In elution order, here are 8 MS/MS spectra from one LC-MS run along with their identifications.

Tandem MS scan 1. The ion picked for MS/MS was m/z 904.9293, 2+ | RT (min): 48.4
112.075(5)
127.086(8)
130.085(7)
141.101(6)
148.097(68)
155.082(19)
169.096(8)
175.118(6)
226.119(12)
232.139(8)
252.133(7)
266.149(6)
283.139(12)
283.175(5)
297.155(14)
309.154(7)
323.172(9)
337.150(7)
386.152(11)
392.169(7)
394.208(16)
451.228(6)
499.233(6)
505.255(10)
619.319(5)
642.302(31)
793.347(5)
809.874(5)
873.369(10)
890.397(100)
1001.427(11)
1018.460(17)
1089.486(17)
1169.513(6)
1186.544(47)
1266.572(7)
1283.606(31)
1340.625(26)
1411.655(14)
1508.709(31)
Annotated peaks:
ion	m/z
y1 +R	175.118
y2 +G	232.139
y3 +C[+57.0215]	392.169
y4 +L	505.255
y6 +C[+57.0215]Q	793.347
y7 +P	890.397
y8 +Q	1018.460
y9 +A	1089.486
y10 +P	1186.544
y11 +P	1283.606
y11^2	642.302
y12 +G	1340.625
y13 +A	1411.655
y14 +P	1508.709
y7-NH3	873.369
y8-NH3	1001.427
y10-NH3	1169.513
y11-NH3	1266.572
b2-H2O	155.082
b3-H2O	283.139
b5-H2O	451.228
PA-CO internal	141.101
PA internal	169.096
QP internal	226.119
GPP internal	252.133
PPA internal	266.149
QPA internal	297.155
PAGP internal	323.172
PPAQ internal	394.208
PC[+57.0215]QL internal	499.233
Peptide: ATQPAGPPAQPC[+57.0215]QLC[+57.0215]GR
Estimated confidence: 99%
Alternatives: none found
Mods: carbamidomethylation on C12 and carbamidomethylation on C15
Mass error: -1.0 ppm
Backbone bonds with an ion: 13 of 16
Order not shown by the fragments: A1-Q3, C12-Q13

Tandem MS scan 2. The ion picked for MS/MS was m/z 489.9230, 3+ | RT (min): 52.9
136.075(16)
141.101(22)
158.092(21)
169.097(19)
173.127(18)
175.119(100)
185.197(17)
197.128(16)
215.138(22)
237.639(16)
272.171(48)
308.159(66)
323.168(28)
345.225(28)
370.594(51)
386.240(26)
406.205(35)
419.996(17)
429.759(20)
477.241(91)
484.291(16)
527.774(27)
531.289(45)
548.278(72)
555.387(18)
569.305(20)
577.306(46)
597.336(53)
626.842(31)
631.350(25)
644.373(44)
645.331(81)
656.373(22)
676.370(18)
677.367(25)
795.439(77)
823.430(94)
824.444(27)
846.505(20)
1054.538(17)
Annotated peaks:
ion	m/z
y1 +R	175.119
y4 +GSS	406.205
y5 +A	477.241
y6 +A	548.278
y7 +P	645.331
y7^2	323.168
b5	597.336
b7 +PE	823.430
y1-NH3	158.092
b6-H2O	676.370
b6-NH3	677.367
a7	795.439
PA-CO internal	141.101
PA internal	169.097
LVRD internal	484.291
Peptide: [+42.0106]-ALVRDPEPAAGSSR
Estimated confidence: 90%
Alternatives: none found
Mods: acetylation on the N-terminus
Mass error: -0.4 ppm
Backbone bonds with an ion: 6 of 13
Order not shown by the fragments: A1-D5, P6-E7, G11-S13

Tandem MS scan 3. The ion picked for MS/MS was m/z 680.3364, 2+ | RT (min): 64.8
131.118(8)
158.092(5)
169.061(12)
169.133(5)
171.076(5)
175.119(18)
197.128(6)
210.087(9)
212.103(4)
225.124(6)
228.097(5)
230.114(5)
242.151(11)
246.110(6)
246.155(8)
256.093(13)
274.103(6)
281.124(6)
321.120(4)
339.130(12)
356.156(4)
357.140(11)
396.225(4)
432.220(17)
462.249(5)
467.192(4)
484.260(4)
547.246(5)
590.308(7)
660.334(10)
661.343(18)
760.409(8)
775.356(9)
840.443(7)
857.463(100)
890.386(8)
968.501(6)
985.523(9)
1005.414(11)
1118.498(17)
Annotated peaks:
ion	m/z
y1 +R	175.119
y3 +TW	462.249
y4 +Q	590.308
y5 +A	661.343
y6 +V	760.409
y7 +P	857.463
y8 +Q	985.523
b3 +[+42.0106]-SGS	274.103
y1-NH3	158.092
y7-NH3	840.443
y8-NH3	968.501
y8-H2O^2	484.260
b2-H2O	169.061
b3-H2O	256.093
b4-H2O	357.140
a3	246.110
PV-CO internal	169.133
PV internal	197.128
TQ-H2O internal	212.103
TQ internal	230.114
QPVA internal	396.225
Peptide: [+42.0106]-SGSTQPVAQTWR
Estimated confidence: 99%
Alternatives: none found
Mods: acetylation on the N-terminus
Mass error: +0.3 ppm
Backbone bonds with an ion: 8 of 11
Order not shown by the fragments: S1-S3, T10-W11

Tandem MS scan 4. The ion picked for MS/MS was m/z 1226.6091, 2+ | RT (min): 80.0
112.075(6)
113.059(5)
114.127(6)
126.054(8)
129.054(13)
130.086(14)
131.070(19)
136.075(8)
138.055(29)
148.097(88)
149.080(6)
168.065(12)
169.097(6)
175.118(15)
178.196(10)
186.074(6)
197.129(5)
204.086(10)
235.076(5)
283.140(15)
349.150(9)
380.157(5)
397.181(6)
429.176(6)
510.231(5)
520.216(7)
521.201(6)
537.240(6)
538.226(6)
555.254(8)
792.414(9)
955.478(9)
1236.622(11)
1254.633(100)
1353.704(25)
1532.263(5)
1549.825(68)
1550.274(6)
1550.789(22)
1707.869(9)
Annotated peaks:
ion	m/z
y1 +R	175.118
y8	792.414
y9 +Y	955.478
y12 +PTT	1254.633
y13 +V	1353.704
y15 +PV	1549.825
y17 +GT	1707.869
b3 +QGY	349.150
y12-H2O	1236.622
b4-NH3	429.176
PA internal	169.097
PV internal	197.129
PAN internal	283.140
PANN internal	397.181
PANNGT internal	555.254
Y immonium	136.075
Peptide: QGYPANNGTPVVPTTYSSSVSGIR
Estimated confidence: 90%
Alternatives: none found
Mods: none
Mass error: +0.3 ppm
Backbone bonds with an ion: 8 of 23
Order not shown by the fragments: Q1-Y3, P4-N7, G8-T9, P10-V11, P13-T15, S17-I23

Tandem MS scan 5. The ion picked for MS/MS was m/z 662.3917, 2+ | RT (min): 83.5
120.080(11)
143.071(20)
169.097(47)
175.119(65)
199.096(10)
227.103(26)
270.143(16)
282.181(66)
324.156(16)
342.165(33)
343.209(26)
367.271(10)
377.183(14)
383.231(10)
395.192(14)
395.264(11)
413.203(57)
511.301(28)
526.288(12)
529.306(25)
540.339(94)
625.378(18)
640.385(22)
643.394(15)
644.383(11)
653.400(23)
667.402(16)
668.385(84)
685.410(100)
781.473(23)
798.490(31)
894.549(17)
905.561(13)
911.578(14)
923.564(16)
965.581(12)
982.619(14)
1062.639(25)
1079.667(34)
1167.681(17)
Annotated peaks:
ion	m/z
y1 +R	175.119
y6	685.410
y6^2	343.209
y7 +L	798.490
y8 +L	911.578
y9 +A	982.619
y10 +P	1079.667
y10^2	540.339
b3 +[+42.0106]-TTP	342.165
b4 +A	413.203
b5 +L	526.288
y6-H2O	667.402
y6-NH3	668.385
y7-NH3	781.473
y8-NH3	894.549
y9-NH3	965.581
y10-NH3	1062.639
b2-H2O	227.103
b3-H2O	324.156
b4-H2O	395.192
PA internal	169.097
TPA internal	270.143
PAL internal	282.181
TPAL internal	383.231
PALL internal	395.264
PLSGR internal	511.301
Peptide: [+42.0106]-TTPALLPLSGRR
Estimated confidence: 99%
Alternatives: none found
Mods: acetylation on the N-terminus
Mass error: +1.4 ppm
Backbone bonds with an ion: 6 of 11
Order not shown by the fragments: T1-T2, P7-R11

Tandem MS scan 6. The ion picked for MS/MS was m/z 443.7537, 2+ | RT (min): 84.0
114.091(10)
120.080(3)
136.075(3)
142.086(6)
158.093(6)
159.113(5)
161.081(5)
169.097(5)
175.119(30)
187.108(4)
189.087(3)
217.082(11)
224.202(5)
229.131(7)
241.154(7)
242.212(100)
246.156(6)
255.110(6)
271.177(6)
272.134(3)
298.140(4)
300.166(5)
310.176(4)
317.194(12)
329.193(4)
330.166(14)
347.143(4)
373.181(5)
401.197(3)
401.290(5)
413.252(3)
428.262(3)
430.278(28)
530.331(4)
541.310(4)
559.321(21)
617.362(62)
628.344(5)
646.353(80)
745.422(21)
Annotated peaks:
ion	m/z
y1 +R	175.119
y2 +A	246.156
y3 +A	317.194
y4 +L	430.278
y5 +E	559.321
y6 +S	646.353
y7 +V	745.422
b1 +[+42.0106]-V	142.086
b2 +V	241.154
y1-NH3	158.093
y2-NH3	229.131
y3-NH3	300.166
y4-NH3	413.252
y5-H2O	541.310
y6-H2O	628.344
b3-H2O	310.176
a1	114.091
VS-CO internal	159.113
VS-H2O internal	169.097
VS internal	187.108
SE-CO internal	189.087
SE internal	217.082
SEL internal	330.166
Peptide: [+42.0106]-VVSELAAR
Estimated confidence: 99%
Alternatives: none found
Mods: acetylation on the N-terminus
Mass error: +1.0 ppm
Backbone bonds with an ion: 7 of 7
Order not shown by the fragments: none

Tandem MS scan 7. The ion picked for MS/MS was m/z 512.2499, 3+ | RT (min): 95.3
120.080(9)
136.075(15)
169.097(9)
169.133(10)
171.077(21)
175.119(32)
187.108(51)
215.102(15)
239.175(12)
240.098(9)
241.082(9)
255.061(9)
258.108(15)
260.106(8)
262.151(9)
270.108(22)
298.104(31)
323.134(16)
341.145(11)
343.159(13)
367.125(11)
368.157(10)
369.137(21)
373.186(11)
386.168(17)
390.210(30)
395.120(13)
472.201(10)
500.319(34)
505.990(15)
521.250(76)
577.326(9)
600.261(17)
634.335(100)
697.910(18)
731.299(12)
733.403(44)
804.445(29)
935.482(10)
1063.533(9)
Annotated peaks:
ion	m/z
y1 +R	175.119
y2 +S	262.151
y3 +Q	390.210
y4 +M	521.250
y5 +L	634.335
y6 +V	733.403
y7 +A	804.445
y8 +M	935.482
y9 +Q	1063.533
b2 +DV	215.102
b3 +Q	343.159
b4 +E	472.201
b5 +Q	600.261
b6 +M	731.299
y3-NH3	373.186
a2	187.108
QE-H2O internal	240.098
QE internal	258.108
QM internal	260.106
QEQ-H2O internal	368.157
QEQ internal	386.168
Peptide: DVQEQMAVLMQSR
Estimated confidence: 99%
Alternatives: none found
Mods: none
Mass error: -0.1 ppm
Backbone bonds with an ion: 11 of 12
Order not shown by the fragments: D1-V2

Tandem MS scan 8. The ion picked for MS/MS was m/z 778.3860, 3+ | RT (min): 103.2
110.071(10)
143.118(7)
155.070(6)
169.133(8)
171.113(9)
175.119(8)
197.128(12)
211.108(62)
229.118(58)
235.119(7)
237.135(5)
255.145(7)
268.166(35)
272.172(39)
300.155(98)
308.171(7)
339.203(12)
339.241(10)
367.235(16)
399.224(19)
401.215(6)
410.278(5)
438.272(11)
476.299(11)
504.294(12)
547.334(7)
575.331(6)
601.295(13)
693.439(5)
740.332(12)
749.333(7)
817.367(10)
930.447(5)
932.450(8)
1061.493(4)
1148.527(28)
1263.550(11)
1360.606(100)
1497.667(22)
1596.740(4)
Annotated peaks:
ion	m/z
y1 +R	175.119
y2 +P	272.172
y3 +E	401.215
y5 +AE	601.295
y7 +SE	817.367
y8 +L	930.447
y9 +M	1061.493
y10 +S	1148.527
y11 +D	1263.550
y12 +P	1360.606
y13 +H	1497.667
y13^2	749.333
y14 +V	1596.740
y17^2 +PVA	932.450
b2 +[+42.0106]-SV	229.118
b3 +A	300.155
b4 +V	399.224
y2-NH3	255.145
y13-H2O^2	740.332
b2-H2O	211.108
VA-CO internal	143.118
PV-CO internal	169.133
VA internal	171.113
PV internal	197.128
HP internal	235.119
VH internal	237.135
VAP internal	268.166
AVH internal	308.171
AVAP internal	339.203
VAPV internal	367.235
PVAVH internal	504.294
H immonium	110.071
Peptide: [+42.0106]-SVAVAPVAVHPDSMLSEAEEPR
Estimated confidence: 99%
Alternatives: none found
Mods: acetylation on the N-terminus
Mass error: -0.3 ppm
Backbone bonds with an ion: 16 of 21
Order not shown by the fragments: S1-V2, P6-A8, S16-E17, A18-E19

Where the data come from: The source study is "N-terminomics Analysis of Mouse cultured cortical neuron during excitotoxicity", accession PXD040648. The sample comes from Mus musculus. The study asks which neuronal proteins are proteolytically processed during glutamate-induced excitotoxicity, using N-terminomics (TAILS) on cultured mouse cortical neurons. Untreated neurons and neurons treated with 100 µM glutamate, with or without 20 µM calpeptin, for 30 or 240 min were differentially dimethyl-labelled and combined 1:1, in three biological replicates. These runs appear to be fractions of a calpeptin plus glutamate, 240 min, replicate 3 mix. The sample: strain: C57BL/6; material: primary cortical neurons (embryonic, 7 days in vitro); medium: neurobasal medium with B27; extract: N-terminal peptide enrichment (TAILS); fraction: fraction 1. Proteolysis was carried out with trypsin. Run on LTQ Orbitrap, fragmented with HCD.